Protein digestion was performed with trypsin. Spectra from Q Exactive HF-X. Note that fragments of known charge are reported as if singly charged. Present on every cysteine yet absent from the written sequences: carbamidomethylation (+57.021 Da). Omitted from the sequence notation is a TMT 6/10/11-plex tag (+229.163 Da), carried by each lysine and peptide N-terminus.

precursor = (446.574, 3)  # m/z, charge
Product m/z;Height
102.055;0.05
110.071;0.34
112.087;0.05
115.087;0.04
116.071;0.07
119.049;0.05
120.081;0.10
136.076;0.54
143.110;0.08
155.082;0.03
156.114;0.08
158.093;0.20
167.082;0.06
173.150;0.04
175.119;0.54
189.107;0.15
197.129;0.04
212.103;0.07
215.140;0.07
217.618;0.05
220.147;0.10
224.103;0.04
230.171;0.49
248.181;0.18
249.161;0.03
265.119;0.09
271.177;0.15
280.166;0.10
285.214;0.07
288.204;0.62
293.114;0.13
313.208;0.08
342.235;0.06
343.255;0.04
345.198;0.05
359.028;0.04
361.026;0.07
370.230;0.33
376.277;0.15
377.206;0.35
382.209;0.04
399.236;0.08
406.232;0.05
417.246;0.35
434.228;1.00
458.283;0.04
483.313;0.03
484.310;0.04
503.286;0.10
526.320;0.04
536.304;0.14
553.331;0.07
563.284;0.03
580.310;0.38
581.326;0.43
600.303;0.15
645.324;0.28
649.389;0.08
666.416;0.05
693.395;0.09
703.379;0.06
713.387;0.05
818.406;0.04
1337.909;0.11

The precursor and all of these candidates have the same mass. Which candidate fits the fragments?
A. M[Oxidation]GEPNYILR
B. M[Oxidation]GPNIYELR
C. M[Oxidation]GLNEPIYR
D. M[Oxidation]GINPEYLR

B
Count of matched b and y ions: 4 for A, 8 for B, 3 for C and 5 for D.

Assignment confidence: firm, 99%
Ions assigned:
175.119: y1
288.204: y2
417.246: y3
580.310: y4
693.395: y5
377.206: b1
434.228: b2
645.324: b4
158.093: y1-NH3
271.177: y2-NH3
399.236: y3-H2O
563.284: y4-NH3
370.230: b2-CH4SO
581.326: b4-CH4SO
406.232: a2
503.286: a3
155.082: GP internal
212.103: PN internal
265.119: YE-CO internal
293.114: YE internal
382.209: GPNI internal
102.055: imm(E)
112.087: imm(R-NH3)
136.076: imm(Y)
230.171: whole tag